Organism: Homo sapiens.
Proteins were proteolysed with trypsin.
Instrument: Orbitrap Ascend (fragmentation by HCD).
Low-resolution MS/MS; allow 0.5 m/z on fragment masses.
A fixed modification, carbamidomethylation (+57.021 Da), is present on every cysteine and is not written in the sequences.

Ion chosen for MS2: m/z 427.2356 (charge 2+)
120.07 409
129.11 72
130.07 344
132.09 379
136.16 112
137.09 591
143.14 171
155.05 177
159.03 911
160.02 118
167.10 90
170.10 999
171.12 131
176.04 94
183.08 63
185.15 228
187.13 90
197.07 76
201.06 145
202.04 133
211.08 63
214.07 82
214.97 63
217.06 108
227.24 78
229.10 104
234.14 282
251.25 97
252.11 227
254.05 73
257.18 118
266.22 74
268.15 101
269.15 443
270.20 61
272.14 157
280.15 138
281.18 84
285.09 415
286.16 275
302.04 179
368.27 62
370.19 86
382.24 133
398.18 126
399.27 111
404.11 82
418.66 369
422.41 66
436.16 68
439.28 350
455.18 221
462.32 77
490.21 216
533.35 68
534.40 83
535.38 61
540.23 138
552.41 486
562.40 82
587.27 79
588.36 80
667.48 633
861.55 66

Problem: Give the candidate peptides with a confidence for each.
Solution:
  WDLGLNK(+8), 99%

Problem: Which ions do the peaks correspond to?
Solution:
m/z 137.09: y(1)-H2O
m/z 155.05: y(1)
m/z 251.25: y(2)-H2O
m/z 252.11: y(2)-NH3
m/z 269.15: y(2)
m/z 302.04: b(2)
m/z 382.24: y(3)
m/z 418.66: precursor-H2O²⁺
m/z 439.28: y(4)
m/z 552.41: y(5)
m/z 667.48: y(6)

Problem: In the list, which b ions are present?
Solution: b2.

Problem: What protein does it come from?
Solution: Regulator of nonsense transcripts 1 (UPF1, Q92900), residues 333 to 339.

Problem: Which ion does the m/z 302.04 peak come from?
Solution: Peak at m/z 302.04, assigned b(2): the first 2 residues (WD), charge 1+.

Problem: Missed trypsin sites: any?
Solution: There are none.